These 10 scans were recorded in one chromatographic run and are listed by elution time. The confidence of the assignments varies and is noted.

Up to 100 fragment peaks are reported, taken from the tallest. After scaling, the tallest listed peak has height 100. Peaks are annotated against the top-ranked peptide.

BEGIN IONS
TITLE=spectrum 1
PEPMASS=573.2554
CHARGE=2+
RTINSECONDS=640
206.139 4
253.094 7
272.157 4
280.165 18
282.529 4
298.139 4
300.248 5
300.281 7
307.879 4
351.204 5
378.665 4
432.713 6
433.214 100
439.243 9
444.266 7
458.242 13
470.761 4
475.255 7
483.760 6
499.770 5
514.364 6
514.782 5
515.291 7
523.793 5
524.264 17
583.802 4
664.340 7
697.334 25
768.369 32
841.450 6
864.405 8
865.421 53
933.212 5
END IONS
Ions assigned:
439.24 y5
697.33 y7 +EE
768.37 y8 +A
865.42 y9 +P
433.21 y9^2+
280.17 b3-H3PO4
351.20 b4-H3PO4
253.09 a2
524.26 prec-H3PO4^2+
298.14 internal-PAE
Putative peptide: S(+79.97)LPAEEGSSGK(+4.03) - 85%
Theoretical neutral mass: 1144.4951 Da; Share of listed intensity explained: 67%; Protein: G patch domain-containing protein 8 (GPATCH8, Q9UKJ3); Protein positions: 758-768; Order not shown by the fragments: S1-L2, G7-K11

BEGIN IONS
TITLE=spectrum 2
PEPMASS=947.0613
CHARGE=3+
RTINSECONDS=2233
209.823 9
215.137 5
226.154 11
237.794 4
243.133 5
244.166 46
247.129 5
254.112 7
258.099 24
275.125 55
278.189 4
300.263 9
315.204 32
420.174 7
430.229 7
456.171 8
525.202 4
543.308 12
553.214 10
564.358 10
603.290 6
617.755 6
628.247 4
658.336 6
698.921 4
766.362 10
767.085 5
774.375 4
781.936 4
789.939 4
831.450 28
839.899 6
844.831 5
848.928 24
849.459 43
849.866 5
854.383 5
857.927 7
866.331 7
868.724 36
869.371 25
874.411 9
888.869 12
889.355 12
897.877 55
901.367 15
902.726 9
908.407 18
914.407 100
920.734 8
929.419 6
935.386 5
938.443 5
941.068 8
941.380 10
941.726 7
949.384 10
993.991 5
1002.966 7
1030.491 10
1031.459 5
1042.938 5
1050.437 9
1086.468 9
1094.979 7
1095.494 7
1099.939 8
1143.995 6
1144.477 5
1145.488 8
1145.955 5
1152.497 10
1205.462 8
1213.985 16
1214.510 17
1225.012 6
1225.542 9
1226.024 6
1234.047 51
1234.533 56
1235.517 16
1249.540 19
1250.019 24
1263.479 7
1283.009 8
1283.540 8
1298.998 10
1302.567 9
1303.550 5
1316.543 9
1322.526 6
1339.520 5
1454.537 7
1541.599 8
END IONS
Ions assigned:
244.17 y2 +PK
315.20 y3 +A
430.23 y4 +D
543.31 y5 +L
658.34 y6 +D
874.41 y8 +TD
1030.49 y10 +GV
766.36 y14^2+
938.44 y17^2+ +KSE
1002.97 y18^2+ +E
1144.00 y20^2+ +S(+79.97)D
1283.01 y22^2+ +YD
901.37 y23^3+ +H
275.13 b2 +HH
553.21 b4 +YD
1205.46 b20^2+
226.15 y2-H2O
1094.98 y20-H3PO4^2+
1152.50 y21-H3PO4^2+
1234.05 y22-H3PO4^2+
1302.57 y23-H3PO4^2+
420.17 b3-H2O
1099.94 b19-H3PO4^2+
1213.99 b21-H3PO4^2+
1249.54 b22-H3PO4^2+
247.13 a2
914.41 prec-H3PO4^3+
941.07 prec-H2O^3+
941.38 prec-NH3^3+
Putative peptide: HHYDS(+79.97)DEKSETREN(+0.98)GVTDDLDAPK - 90%
Theoretical neutral mass: 2838.1618 Da; Share of listed intensity explained: 41%; Protein: ATP-dependent RNA helicase DDX50 (DDX50, Q9BQ39); Protein positions: 37-60; Order not shown by the fragments: Y3-D4, S5-D6, K8-E10, T11-N14, G15-V16, T17-D18, P23-K24

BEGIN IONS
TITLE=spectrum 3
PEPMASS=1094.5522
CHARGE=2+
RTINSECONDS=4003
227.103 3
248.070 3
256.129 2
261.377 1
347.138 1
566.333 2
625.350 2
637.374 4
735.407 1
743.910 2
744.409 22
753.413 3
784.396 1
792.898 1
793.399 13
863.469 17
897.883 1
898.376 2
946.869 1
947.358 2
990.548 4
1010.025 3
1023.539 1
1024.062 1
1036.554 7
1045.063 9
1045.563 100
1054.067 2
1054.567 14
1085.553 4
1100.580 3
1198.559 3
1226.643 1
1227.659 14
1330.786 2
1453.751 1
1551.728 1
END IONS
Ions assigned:
566.33 y5
637.37 y6 +A
863.47 y8 +PE
1198.56 y11 +PAS(+79.97)
793.40 y15^2+
990.55 b9
1551.73 b14
1100.58 y11-H3PO4
744.41 y15-H3PO4^2+
784.40 y15-H2O^2+
1227.66 b12-H3PO4
1453.75 b14-H3PO4
1045.56 prec-H3PO4^2+
1085.55 prec-H2O^2+
227.10 internal-PE
Putative peptide: VFLQDGPAR(+6.02)PAS(+79.97)PEAGNTLR(+6.02) - 90%
Theoretical neutral mass: 2187.0876 Da; Share of listed intensity explained: 75%; Protein: Anaphase-promoting complex subunit 2 (ANAPC2, Q9UJX6); Protein positions: 303-322; Order not shown by the fragments: V1-D5, G6-R9, P10-S12, P13-E14, G16-R20

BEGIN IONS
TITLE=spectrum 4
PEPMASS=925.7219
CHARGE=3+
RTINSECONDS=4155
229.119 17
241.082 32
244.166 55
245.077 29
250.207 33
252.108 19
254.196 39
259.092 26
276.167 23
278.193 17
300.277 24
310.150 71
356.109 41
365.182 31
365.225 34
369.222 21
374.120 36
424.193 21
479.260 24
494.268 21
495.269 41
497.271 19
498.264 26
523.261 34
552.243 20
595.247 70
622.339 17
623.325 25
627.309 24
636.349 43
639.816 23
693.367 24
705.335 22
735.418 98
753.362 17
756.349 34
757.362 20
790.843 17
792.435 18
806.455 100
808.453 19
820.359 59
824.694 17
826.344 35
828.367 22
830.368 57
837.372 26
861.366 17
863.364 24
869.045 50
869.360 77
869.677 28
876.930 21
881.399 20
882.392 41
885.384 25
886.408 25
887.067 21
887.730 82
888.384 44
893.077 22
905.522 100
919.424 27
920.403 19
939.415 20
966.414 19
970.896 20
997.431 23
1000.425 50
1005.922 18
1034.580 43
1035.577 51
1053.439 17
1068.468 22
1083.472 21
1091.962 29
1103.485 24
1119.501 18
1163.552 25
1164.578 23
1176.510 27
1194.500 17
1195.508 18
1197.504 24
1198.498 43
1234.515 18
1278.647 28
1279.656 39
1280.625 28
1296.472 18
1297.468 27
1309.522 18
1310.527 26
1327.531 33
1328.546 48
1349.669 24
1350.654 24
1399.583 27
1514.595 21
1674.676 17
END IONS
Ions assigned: nothing assigned
Putative peptide: no confident match

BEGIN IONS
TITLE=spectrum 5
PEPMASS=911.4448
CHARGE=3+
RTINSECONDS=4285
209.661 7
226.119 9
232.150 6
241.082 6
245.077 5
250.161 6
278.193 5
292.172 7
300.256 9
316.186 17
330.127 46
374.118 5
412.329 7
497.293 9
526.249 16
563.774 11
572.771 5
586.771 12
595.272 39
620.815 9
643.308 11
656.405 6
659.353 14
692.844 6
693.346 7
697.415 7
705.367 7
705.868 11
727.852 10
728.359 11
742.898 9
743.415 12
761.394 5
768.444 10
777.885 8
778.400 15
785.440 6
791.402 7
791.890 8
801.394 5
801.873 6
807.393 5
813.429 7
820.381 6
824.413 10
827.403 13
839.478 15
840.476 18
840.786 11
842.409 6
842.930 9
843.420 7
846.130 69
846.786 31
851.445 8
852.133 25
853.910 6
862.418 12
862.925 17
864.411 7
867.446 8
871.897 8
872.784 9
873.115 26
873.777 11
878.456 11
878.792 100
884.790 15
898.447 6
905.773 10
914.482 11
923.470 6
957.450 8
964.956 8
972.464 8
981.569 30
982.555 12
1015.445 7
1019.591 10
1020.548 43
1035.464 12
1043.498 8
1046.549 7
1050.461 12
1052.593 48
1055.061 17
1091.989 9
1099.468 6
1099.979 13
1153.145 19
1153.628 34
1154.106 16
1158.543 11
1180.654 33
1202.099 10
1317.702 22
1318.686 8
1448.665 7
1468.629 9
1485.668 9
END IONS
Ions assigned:
697.42 y5
768.44 y6 +A
839.48 y7 +A
981.57 y9 +AA
1052.59 y10 +A
1180.65 y11 +Q
1317.70 y12 +H
659.35 y12^2+
851.45 y15^2+ +QQQ
1020.55 y18^2+ +PQL
1202.10 y21^2+ +PVS(+79.97)
330.13 b2 +R(+6.02)S(+79.97)
526.25 b4 +PV
1091.99 b19^2+
292.17 y2-NH3
842.93 y15-NH3^2+
1055.06 y19-H3PO4^2+
232.15 b2-H3PO4
595.27 b5-H3PO4
820.38 b7-H3PO4
727.85 b12-H3PO4^2+
791.89 b13-H3PO4^2+
827.40 b14-H3PO4^2+
862.93 b15-H3PO4^2+
898.45 b16-H3PO4^2+
878.79 prec-H3PO4^3+
905.77 prec-NH3^3+
226.12 internal-PQ
728.36 b12-H3PO4^2+ 13C
Putative peptide: R(+6.02)S(+79.97)PVS(+79.97)PQLQQQHQAAAAAFLQQR(+6.02) - 99%
Theoretical neutral mass: 2731.3148 Da; Share of listed intensity explained: 43%; Protein: Cytoplasmic polyadenylation element-binding protein 2 (CPEB2, Q7Z5Q1); Protein positions: 88-110; Order not shown by the fragments: R1-S2, P3-V4, P6-L8, L20-R23

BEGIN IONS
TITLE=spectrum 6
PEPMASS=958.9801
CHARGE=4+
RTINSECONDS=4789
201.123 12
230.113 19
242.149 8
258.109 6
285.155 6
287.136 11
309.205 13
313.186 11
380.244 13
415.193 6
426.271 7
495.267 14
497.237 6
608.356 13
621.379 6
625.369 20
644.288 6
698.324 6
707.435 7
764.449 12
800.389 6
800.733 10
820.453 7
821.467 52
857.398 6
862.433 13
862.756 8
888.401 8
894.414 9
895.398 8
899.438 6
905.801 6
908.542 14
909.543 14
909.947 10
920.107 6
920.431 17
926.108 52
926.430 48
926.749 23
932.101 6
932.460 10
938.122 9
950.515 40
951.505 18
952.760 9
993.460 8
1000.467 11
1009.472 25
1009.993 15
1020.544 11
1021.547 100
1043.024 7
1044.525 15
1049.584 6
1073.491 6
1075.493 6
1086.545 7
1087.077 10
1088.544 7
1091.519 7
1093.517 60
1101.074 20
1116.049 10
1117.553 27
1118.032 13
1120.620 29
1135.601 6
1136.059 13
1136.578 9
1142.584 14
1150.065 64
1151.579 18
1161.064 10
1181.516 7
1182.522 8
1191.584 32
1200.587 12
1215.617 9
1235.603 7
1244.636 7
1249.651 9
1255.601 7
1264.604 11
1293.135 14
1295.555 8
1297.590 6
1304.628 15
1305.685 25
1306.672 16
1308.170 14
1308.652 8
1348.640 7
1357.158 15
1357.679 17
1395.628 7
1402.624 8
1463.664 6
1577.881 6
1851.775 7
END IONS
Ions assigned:
309.21 y3 +SAK(+4.03)
380.24 y4 +A
495.27 y5 +D
608.36 y6 +L
707.44 y7 +V
764.45 y8 +G
821.47 y9 +G
950.52 y10 +E
1021.55 y11 +A
1120.62 y12 +V
1305.69 y14 +GQ
201.12 b2 +SL
800.39 b9
1073.49 b12 +SAD
1235.60 b13 +R(+6.02)
1009.47 b20^2+
1093.52 b22^2+ +PA
1150.07 b23^2+ +I
1200.59 b24^2+ +T
800.73 b24^3+
1264.60 b25^2+ +Q
1293.14 b26^2+ +G
862.43 b26^3+
1357.16 b27^2+ +Q
938.12 b28^3+ +V
497.24 b6-H2O
1304.63 b14-H3PO4
1000.47 b20-H2O^2+
1044.53 b22-H3PO4^2+
1101.07 b23-H3PO4^2+
1151.58 b24-H3PO4^2+
1191.58 b24-H2O^2+
1215.62 b25-H3PO4^2+
1255.60 b25-H2O^2+
1308.17 b27-H3PO4^2+
1348.64 b27-NH3^2+
1357.68 b28-H3PO4^2+
230.11 internal-TQ
242.15 internal-AAV
258.11 internal-AEG
285.16 internal-GQV
287.14 internal-TQG
313.19 internal-AAAV
415.19 internal-TQGQ
Putative peptide: SLDGAAAVDSADR(+6.02)S(+79.97)PR(+6.02)PTSAPAITQGQVAEGGVLDASAK(+4.03) - 70%; alternatively SLDGAAAVDSADR(+6.02)SPR(+6.02)PTS(+79.97)APAITQGQVAEGGVLDASAK(+4.03) - 10%; alternatively SLDGAAAVDSADR(+6.02)SPR(+6.02)PT(+79.97)SAPAITQGQVAEGGVLDASAK(+4.03) - 5%; alternatively SLDGAAAVDS(+79.97)ADR(+6.02)SPR(+6.02)PTSAPAITQGQVAEGGVLDASAK(+4.03) - 5%
The peaks do not settle the modification site.
Protein: Protein 4.1 (EPB41, P11171); Protein positions: 542-580

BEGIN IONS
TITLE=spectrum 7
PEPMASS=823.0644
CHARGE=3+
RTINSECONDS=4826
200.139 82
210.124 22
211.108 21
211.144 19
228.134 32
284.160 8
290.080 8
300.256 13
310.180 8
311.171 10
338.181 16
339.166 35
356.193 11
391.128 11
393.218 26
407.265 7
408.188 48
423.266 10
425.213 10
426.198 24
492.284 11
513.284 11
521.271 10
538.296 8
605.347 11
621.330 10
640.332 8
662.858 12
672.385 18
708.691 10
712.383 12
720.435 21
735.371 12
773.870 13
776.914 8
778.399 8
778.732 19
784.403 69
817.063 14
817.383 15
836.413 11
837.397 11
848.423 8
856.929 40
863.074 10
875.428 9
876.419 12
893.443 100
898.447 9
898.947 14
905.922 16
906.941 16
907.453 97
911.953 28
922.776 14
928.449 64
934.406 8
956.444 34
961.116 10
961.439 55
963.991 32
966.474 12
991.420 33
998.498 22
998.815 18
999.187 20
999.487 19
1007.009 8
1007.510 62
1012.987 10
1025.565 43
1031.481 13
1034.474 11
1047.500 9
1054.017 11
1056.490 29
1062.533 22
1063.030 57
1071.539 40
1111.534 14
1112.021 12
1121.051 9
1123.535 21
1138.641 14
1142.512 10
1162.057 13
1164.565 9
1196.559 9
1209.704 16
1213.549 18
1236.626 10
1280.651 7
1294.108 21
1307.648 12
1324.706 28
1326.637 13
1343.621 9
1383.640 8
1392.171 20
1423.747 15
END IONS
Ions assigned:
310.18 y2 +ER(+6.02)
423.27 y3 +L
934.41 y7
991.42 y8 +G
1123.54 y9 +K(+4.03)
1236.63 y10 +L
1307.65 y11 +A
905.92 y15^2+
956.44 y16^2+ +T
1012.99 y17^2+ +L
1056.49 y18^2+ +S
228.13 b2 +QV
356.19 b3 +Q
817.38 b7
492.28 y4-H3PO4
621.33 y5-H3PO4
311.17 y5-H3PO4^2+
735.37 y6-H3PO4
836.41 y7-H3PO4
893.44 y8-H3PO4
1025.57 y9-H3PO4
513.28 y9-H3PO4^2+
1138.64 y10-H3PO4
1209.70 y11-H3PO4
605.35 y11-H3PO4^2+
1324.71 y12-H3PO4
662.86 y12-H3PO4^2+
712.38 y13-H3PO4^2+
776.91 y14-H3PO4^2+
856.93 y15-H3PO4^2+
907.45 y16-H3PO4^2+
963.99 y17-H3PO4^2+
1007.51 y18-H3PO4^2+
1047.50 y18-H2O^2+
1071.54 y19-H3PO4^2+
1111.53 y19-H2O^2+
1112.02 y19-NH3^2+
210.12 b2-H2O
211.11 b2-NH3
338.18 b3-H2O
339.17 b3-NH3
425.21 b4-H2O
426.20 b4-NH3
538.30 b5-H2O
640.33 b6-NH3
1142.51 b10-H2O
1213.55 b11-H2O
1326.64 b12-H2O
200.14 a2
817.06 prec-H2O^3+
290.08 internal-C(+57.02)E
391.13 internal-TC(+57.02)E
Putative peptide: QVQSLTC(+57.02)EVDALK(+4.03)GTNES(+79.97)LER(+6.02) - 99%
Theoretical neutral mass: 2466.1707 Da; Share of listed intensity explained: 57%; Protein: Vimentin (VIM, P08670); Protein positions: 322-342; Order not shown by the fragments: Q1-V2, E8-D10, T15-S18, E20-R21

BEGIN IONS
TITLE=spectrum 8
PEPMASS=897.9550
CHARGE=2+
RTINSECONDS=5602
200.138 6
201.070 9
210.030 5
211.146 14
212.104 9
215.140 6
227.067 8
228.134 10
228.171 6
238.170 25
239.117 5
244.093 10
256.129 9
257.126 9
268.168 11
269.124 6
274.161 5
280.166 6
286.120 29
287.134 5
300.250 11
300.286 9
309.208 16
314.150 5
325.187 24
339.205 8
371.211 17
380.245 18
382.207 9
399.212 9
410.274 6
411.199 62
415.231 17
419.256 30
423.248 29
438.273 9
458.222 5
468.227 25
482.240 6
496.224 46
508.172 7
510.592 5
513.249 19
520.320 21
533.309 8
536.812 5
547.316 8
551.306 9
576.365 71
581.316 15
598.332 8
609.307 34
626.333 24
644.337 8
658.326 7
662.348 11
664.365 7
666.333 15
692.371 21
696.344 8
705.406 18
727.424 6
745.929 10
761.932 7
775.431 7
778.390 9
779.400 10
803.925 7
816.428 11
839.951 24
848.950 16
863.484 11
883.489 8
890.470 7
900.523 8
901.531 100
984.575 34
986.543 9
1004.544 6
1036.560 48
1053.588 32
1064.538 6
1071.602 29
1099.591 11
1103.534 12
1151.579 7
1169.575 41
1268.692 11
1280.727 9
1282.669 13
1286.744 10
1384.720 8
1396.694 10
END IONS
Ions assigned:
238.17 y2 +SK(+4.03)
309.21 y3 +A
380.25 y4 +A
576.37 y6 +PV
705.41 y7 +E
901.53 y9 +PV
1169.58 y11 +ST(+79.97)
1282.67 y12 +I
1396.69 y13 +N
803.93 y15^2+ +PL
286.12 b3 +MGP
513.25 b5 +LN
626.33 b6 +I
984.58 y10-H3PO4
1064.54 y10-H2O
1071.60 y11-H3PO4
496.22 b5-NH3
609.31 b6-NH3
696.34 b7-NH3
200.14 internal-LN-CO
211.15 internal-PL
228.13 internal-LN
268.17 internal-GPL
325.19 internal-PLN
339.21 internal-PVAA
382.21 internal-GPLN
438.27 internal-PLNI
Putative peptide: MGPLNIST(+79.97)PVEPVAASK(+4.03) - 98%
Theoretical neutral mass: 1793.8936 Da; Share of listed intensity explained: 45%; Protein: Ubiquitin carboxyl-terminal hydrolase 8 (USP8, P40818); Protein positions: 372-388; Order not shown by the fragments: M1-G2, S7-T8, P9-V10, P12-V13, S16-K17

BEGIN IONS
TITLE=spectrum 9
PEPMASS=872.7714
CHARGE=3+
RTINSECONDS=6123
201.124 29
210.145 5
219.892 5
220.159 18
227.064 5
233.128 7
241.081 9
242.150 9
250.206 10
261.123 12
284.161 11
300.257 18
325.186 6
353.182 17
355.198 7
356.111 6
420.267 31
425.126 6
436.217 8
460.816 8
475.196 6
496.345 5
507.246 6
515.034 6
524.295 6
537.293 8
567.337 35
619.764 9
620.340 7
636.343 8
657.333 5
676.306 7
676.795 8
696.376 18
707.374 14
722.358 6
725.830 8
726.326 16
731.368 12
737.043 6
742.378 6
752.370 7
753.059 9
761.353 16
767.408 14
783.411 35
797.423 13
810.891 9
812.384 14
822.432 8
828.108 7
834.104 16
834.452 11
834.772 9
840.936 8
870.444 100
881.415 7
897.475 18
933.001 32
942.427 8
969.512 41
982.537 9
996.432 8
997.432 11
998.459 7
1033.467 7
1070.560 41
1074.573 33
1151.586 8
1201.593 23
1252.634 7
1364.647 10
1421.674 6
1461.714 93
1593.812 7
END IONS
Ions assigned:
420.27 y4
567.34 y5 +F
696.38 y6 +E
783.41 y7 +S
870.44 y8 +S
969.51 y9 +V
1070.56 y10 +T
1201.59 y11 +M
1364.65 y12 +Y
1461.71 y13 +P
731.37 y13^2+
1593.81 y14 +K(+4.03)
797.42 y14^2+
840.94 y15^2+ +S
897.48 y16^2+ +L
933.00 y17^2+ +A
982.54 y18^2+ +V
1074.57 y20^2+ +PS
201.12 b2 +IS
1252.63 b12
722.36 y13-H2O^2+
284.16 b3-H2O
220.16 internal-SK(+4.03)
233.13 internal-PY-CO
261.12 internal-PY
355.20 internal-PSVA
Putative peptide: ISTS(+79.97)PSVALSK(+4.03)PYMTVSSEFPAAR(+6.02) - 85%; alternatively IST(+79.97)SPSVALSK(+4.03)PYMTVSSEFPAAR(+6.02) - 10%
The peaks do not settle the modification site.
Theoretical neutral mass: 2615.2951 Da; Share of listed intensity explained: 61%; Protein: BCL-6 corepressor (BCOR, Q6W2J9); Protein positions: 364-387; Order not shown by the fragments: I1-S2, T3-S4, P5-S6, P21-R24

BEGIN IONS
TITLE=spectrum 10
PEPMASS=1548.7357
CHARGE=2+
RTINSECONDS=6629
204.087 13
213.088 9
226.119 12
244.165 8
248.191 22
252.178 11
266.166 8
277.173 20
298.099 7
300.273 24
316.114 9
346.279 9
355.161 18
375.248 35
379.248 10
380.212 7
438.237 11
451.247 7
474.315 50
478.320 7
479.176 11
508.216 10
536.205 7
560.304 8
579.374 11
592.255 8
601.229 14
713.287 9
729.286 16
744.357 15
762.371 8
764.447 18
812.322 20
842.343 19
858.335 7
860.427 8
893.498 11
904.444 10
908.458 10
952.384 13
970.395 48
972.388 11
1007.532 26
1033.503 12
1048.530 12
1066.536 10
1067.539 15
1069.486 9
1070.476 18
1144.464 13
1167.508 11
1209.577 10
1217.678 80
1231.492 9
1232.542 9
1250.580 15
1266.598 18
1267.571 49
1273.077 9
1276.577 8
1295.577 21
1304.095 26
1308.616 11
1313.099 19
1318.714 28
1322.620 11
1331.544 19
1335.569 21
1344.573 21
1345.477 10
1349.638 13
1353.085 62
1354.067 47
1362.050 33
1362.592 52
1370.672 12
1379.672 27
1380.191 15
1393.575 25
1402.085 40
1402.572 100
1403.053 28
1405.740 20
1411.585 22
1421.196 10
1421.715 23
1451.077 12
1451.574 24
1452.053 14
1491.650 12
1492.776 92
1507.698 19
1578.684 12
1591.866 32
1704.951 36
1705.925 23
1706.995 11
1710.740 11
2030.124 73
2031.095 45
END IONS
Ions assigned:
266.17 y2 +DK(+4.03)
379.25 y3 +L
478.32 y4 +V
579.37 y5 +T
764.45 y7 +GQ
893.50 y8 +E
1007.53 y9 +N
1217.68 y11 +PI
1318.71 y12 +T
1405.74 y13 +S
1492.78 y14 +S
1591.87 y15 +V
1704.95 y16 +L
2030.12 y19 +PDI
536.21 b5
1370.67 y25-NH3^2+
1421.20 y26-NH3^2+
438.24 b5-H3PO4
508.22 a5
355.16 internal-EQP
Putative peptide: S(+79.97)ATPVNC(+57.02)EQPDILVSSTPINEGQTVLDK(+4.03) - 80%; alternatively SAT(+79.97)PVNC(+57.02)EQPDILVSSTPINEGQTVLDK(+4.03) - 20%
The peaks do not settle the modification site.
Protein: TATA element modulatory factor (TMF1, P82094); Protein positions: 399-426

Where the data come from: Sampled organism(s): Homo sapiens. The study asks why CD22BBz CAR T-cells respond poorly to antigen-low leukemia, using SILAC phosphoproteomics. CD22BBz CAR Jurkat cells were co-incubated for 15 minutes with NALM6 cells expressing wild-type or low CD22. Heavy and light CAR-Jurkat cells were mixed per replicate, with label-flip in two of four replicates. The proteins had been digested by trypsin. Mass spectrometer: Q Exactive HF-X. Fragmentation method: HCD.